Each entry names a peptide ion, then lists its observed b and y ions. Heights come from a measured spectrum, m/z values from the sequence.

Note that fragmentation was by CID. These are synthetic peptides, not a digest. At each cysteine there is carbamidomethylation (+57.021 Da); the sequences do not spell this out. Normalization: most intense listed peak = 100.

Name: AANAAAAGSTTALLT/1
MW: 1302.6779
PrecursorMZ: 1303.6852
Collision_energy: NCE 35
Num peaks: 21
399.199 1 b5+
417.271 1 y4+
470.236 1 b6+
518.318 1 y5+
541.273 1 b7+
598.294 1 b8+
619.366 1 y6+
685.326 2 b9+
706.398 1 y7+
763.420 2 y8+
786.374 3 b10+
834.457 3 y9+
887.422 4 b11+
905.494 4 y10+
958.459 13 b12+
976.531 1 y11+
1047.568 1 y12+
1071.543 52 b13+
1161.611 1 y13+
1184.627 100 b14+
1232.648 1 y14+

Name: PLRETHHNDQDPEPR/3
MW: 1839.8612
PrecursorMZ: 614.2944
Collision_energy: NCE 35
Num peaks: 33
175.119 1 y1+
211.144 1 b2+
272.172 28 y2+
299.171 1 b5++
307.151 1 y5++
367.245 2 b3+
367.701 1 b6++
401.214 1 y3+
436.230 7 b7++
485.715 1 y8++
493.252 8 b8++
496.288 5 b4+
498.267 86 y4+
550.765 16 b9++
554.244 17 y9++
597.336 19 b5+
614.794 1 b10++
672.308 100 b11++
720.834 1 b12++
734.394 15 b6+
737.819 1 y12++
741.353 5 y6+
785.356 66 b13++
833.882 1 b14++
856.380 2 y7+
871.453 3 b7+
872.411 2 y14++
970.422 6 y8+
985.496 1 b8+
1100.523 2 b9+
1107.481 1 y9+
1343.609 1 b11+
1345.588 1 y11+

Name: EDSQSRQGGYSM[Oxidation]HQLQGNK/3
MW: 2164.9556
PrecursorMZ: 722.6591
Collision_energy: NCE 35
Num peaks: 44
245.077 8 b2+
261.156 10 y2+
280.164 1 y5++
318.177 75 y3+
332.109 4 b3+
344.193 2 y6++
352.154 4 b6++
412.722 38 y7++
416.183 2 b7++
444.694 6 b8++
446.236 44 y4+
460.167 4 b4+
473.205 3 b9++
486.240 27 y8++
529.756 22 y9++
547.199 5 b5+
559.320 89 y5+
598.252 7 b11++
611.288 7 y10++
639.798 7 y11++
668.309 58 y12++
687.378 96 y6+
732.338 15 y13++
740.299 41 b13++
804.329 100 b14++
810.389 19 y14++
824.437 90 y7+
831.359 21 b7+
853.905 28 y15++
860.871 39 b15++
888.381 30 b8+
945.402 42 b9+
953.411 84 b17++
971.473 35 y8+
1018.964 7 y18++
1058.505 18 y9+
1108.465 44 b10+
1195.497 12 b11+
1221.568 3 y10+
1278.590 7 y11+
1335.611 2 y12+
1342.533 13 b12+
1463.670 1 y13+
1479.592 2 b13+

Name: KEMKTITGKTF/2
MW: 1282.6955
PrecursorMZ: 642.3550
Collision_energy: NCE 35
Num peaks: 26
258.145 2 b2+
267.134 17 y2+
277.153 17 y5++
366.210 1 b6++
384.219 1 y7++
389.185 1 b3+
395.229 7 y3+
445.244 3 b8++
448.266 3 y8++
452.250 7 y4+
509.292 16 b9++
517.280 6 b4+
553.298 9 y5+
559.816 100 b10++
578.308 22 y10++
618.328 11 b5+
666.382 1 y6+
731.412 1 b6+
767.430 3 y7+
832.460 2 b7+
889.481 23 b8+
895.525 2 y8+
1017.576 27 b9+
1026.565 1 y9+
1118.624 4 b10+
1155.608 6 y10+

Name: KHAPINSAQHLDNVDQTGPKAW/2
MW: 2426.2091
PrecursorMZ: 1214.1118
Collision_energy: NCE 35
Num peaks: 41
337.198 3 b3+
404.229 2 y3+
501.282 11 y4+
547.335 2 b5+
558.303 12 y5+
659.351 7 y6+
661.378 4 b6+
672.333 3 y12++
748.410 3 b7+
787.410 40 y7+
819.447 21 b8+
840.410 2 y15++
883.926 4 y16++
902.437 42 y8+
935.464 3 b17++
947.506 28 b9+
963.974 8 b18++
997.490 5 y18++
1001.505 15 y9+
1012.501 10 b19++
1046.016 55 y19++
1076.548 19 b20++
1081.535 98 y20++
1084.565 18 b10+
1112.067 42 b21++
1115.548 93 y10+
1150.064 100 y21++
1197.649 65 b11+
1230.575 25 y11+
1312.676 73 b12+
1343.659 15 y12+
1426.719 3 b13+
1480.718 21 y13+
1525.787 26 b14+
1608.776 5 y14+
1640.814 96 b15+
1679.814 6 y15+
1766.846 6 y16+
1768.873 8 b16+
1869.920 12 b17+
1926.942 5 b18+

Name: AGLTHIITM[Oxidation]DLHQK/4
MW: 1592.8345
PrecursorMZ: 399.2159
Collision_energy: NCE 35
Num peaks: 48
129.066 2 b2+
138.082 1 y3+++
138.089 1 y2++
147.113 1 y1+
175.776 1 y4+++
206.619 1 y3++
214.119 1 y5+++
240.632 1 b5++
242.150 1 b3+
263.130 8 y6+++
263.161 8 y4++
275.171 1 y2+
296.813 1 y7+++
297.174 1 b6++
320.674 1 y5++
334.508 1 y8+++
343.198 1 b4+
353.716 1 b7++
372.202 2 y9+++
394.192 1 y6++
404.240 1 b8++
412.230 2 y3+
417.889 4 y10+++
440.564 1 b12+++
444.716 3 y7++
451.571 18 y11+++
477.758 1 b9++
480.257 2 b5+
483.250 6 b13+++
501.258 6 y8++
508.273 100 y13+++
525.314 1 y4+
535.271 4 b10++
557.800 3 y9++
593.341 1 b6+
626.329 3 y10++
640.341 1 y5+
660.342 1 b12++
676.853 3 y11++
706.425 1 b7+
724.372 1 b13++
761.906 1 y13++
787.377 1 y6+
807.472 1 b8+
888.424 1 y7+
954.508 1 b9+
1001.508 1 y8+
1114.593 1 y9+